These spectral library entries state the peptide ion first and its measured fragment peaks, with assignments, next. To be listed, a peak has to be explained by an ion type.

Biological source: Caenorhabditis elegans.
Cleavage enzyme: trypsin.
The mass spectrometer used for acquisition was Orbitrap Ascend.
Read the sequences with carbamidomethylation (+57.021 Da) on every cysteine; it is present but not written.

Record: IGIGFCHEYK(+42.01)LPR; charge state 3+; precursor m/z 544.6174
110.071 65 imm(H)
120.081 155 imm(F)
133.043 25 imm(C(cam))
136.076 55 imm(Y)
143.118 88 a2
171.113 88 b2
175.119 76 y1
228.134 37 int. GIG
255.145 37 y2-NH3
272.172 148 y2
298.097 36 int. CH
385.255 72 y3
487.914 68 y11^3+
492.767 84 y7^2+
506.921 54 y12^3+
555.362 55 y4
572.782 130 y8^2+
646.315 88 y9^2+
646.817 97 y9^2+ 13C
674.826 715 y10^2+
718.428 136 y5
731.368 245 y11^2+
759.879 999 y12^2+
847.466 166 y6
984.526 151 y7
1077.482 25 b9
1144.556 76 y8
1247.589 27 b10
Confidence: 90%